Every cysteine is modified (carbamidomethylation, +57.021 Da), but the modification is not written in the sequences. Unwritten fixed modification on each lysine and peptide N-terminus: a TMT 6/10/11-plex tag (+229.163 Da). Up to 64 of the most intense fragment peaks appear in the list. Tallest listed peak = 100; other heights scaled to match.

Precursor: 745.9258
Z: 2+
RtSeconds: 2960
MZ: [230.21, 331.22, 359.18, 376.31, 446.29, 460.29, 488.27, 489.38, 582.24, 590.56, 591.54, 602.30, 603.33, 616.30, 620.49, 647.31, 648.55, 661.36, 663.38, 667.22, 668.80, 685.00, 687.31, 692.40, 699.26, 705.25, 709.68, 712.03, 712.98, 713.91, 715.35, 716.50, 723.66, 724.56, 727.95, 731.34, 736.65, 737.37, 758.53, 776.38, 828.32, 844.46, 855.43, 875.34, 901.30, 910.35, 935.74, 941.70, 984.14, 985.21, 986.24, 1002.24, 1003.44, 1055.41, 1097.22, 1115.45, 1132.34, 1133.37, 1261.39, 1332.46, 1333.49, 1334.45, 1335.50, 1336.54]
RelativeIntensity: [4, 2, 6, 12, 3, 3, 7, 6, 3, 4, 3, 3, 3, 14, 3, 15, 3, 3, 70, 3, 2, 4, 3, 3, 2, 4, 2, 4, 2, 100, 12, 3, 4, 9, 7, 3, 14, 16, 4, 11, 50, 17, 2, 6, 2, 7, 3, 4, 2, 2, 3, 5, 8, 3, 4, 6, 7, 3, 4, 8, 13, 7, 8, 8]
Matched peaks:
- y1 +K, 376.31
- y4 +GTI, 647.31
- y5 +E, 776.38
- y6 +V, 875.34
- y7 +Q, 1003.44
- b2 +EE, 488.27
- b3 +Q, 616.30
- b4 +V, 715.35
- b5 +E, 844.46
- b6 +G, 901.30
- b7 +T, 1002.24
- y5-H2O, 758.53
- a1, 331.22
- a2, 460.29
- a4, 687.31
- p-H2O²⁺, 736.65
- b4 iso1, 716.50
Best hit: EEQVEGTIK - 99%
Modified residues: only the fixed ones; Molecular formula: C59[13C]8H113N13[15N]2O22; Precursor error: -1.6 ppm; Bonds covered: 7 of 8; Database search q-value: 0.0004; From protein: Dystonin (DST, Q03001); Order not fixed by the main ion series: E1-E2

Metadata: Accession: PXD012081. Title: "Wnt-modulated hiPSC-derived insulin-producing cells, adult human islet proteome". Organism(s): Homo sapiens. Sample details: run type: fraction series; material: hiPSC-derived pancreatic endocrine cells and adult pancreatic islets (mixed in TMT pool); extract: basic pH reversed-phase peptide fraction. Protease: trypsin. Fragmentation was carried out by CID, with Orbitrap Fusion as the instrument. Fragment tolerance: 0.5 m/z.